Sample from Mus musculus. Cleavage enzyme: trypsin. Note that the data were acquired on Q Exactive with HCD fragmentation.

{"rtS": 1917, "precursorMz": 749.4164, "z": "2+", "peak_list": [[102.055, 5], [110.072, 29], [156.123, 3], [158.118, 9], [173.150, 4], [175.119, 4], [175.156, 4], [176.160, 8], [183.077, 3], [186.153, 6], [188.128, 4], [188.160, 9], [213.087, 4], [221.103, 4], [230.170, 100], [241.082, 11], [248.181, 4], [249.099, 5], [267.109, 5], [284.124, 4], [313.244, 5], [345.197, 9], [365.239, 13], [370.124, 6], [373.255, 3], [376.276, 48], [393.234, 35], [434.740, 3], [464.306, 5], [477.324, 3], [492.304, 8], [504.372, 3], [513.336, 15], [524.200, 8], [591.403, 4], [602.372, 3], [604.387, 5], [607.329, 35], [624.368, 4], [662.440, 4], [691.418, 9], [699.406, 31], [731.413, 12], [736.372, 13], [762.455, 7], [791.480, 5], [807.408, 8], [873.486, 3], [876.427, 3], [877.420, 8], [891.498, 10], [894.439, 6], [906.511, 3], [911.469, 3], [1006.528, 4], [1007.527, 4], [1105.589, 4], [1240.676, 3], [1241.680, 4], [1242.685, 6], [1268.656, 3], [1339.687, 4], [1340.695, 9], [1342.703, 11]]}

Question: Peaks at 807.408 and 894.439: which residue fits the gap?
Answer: The observed gap, 87.031, agrees with the residue mass of serine (S), 87.032.

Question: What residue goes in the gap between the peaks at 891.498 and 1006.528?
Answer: Gap 115.030: aspartate (D), residue mass 115.027.

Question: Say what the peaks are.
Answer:
- y1, 376.276
- y2, 604.387
- y3, 691.418
- y4, 762.455
- y5, 891.498
- y6, 1006.528
- y7, 1105.589
- b1, 393.234
- b2, 492.304
- b3, 607.329
- b4, 736.372
- b5, 807.408
- b6, 894.439
- y5-H2O, 873.486
- b6-H2O, 876.427
- a1, 365.239
- a2, 464.306
- immonium E, 102.055
- tag ion, 230.170
- y6 isotope, 1007.527

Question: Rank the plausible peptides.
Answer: (tmt)-YVDEASK(succ)K(tmt) (0.90)

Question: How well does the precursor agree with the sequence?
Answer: Calculated m/z 749.4137 implies an error of +3.6 ppm.